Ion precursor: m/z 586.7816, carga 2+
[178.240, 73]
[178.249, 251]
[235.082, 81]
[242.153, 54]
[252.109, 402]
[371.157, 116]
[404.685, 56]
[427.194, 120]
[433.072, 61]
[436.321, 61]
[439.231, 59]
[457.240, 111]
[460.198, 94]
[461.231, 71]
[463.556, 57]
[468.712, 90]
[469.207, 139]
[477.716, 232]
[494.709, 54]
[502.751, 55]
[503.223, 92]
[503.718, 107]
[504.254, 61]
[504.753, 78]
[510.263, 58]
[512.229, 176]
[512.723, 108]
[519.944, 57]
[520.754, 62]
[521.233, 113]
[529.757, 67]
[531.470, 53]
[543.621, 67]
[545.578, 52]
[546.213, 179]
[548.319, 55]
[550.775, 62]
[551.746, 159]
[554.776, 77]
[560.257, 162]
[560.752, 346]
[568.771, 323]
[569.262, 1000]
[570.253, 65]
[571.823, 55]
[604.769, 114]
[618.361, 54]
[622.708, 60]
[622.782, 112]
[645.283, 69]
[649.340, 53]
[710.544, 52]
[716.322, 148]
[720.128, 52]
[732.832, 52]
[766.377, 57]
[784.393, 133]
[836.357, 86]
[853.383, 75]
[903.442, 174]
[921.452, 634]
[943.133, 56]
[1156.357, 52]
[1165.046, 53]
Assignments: 457.240 y4, 784.393 y7, 921.452 y8, 461.231 y8²⁺, 529.757 y9²⁺, 252.109 b2, 645.283 b5, 716.322 b6, 853.383 b7, 427.194 b7²⁺, 477.716 b8²⁺, 521.233 b9²⁺, 439.231 y4-H2O, 510.263 y5-H2O, 766.377 y7-H2O, 903.442 y8-H2O, 520.754 y9-H2O²⁺, 235.082 b2-NH3, 371.157 b3-H2O, 836.357 b7-NH3, 468.712 b8-H2O²⁺, 469.207 b8-NH3²⁺, 512.229 b9-H2O²⁺, 512.723 b9-NH3²⁺
Matches:
#1 NHHQQAHTSL [confident, 99%]
Chemical formula: C48H73N19O16 | Monoisotopic mass: 1171.5483 Da | Matched intensity: 43% | Bond coverage: 8 of 9 | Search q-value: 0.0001 | Source protein: Ubiquitin-like modifier-activating enzyme 7 (UBA7, P41226) | Location: 631-640 | Observed mass: 1171.549 Da

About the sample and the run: Sample origin: Homo sapiens. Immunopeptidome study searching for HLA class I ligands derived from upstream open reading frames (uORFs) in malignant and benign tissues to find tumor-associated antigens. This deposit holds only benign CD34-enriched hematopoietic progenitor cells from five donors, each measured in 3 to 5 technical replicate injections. Sample conditions: material: CD34-enriched hematopoietic progenitor cells from mobilized blood; clinical group: benign (no hematological malignancy); extract: HLA class I peptides (W6/32 immunoaffinity); method: nano-LC-MS/MS, Orbitrap Fusion Lumos, CID, positive. The peptides were analyzed without enzymatic digestion. These are CID spectra.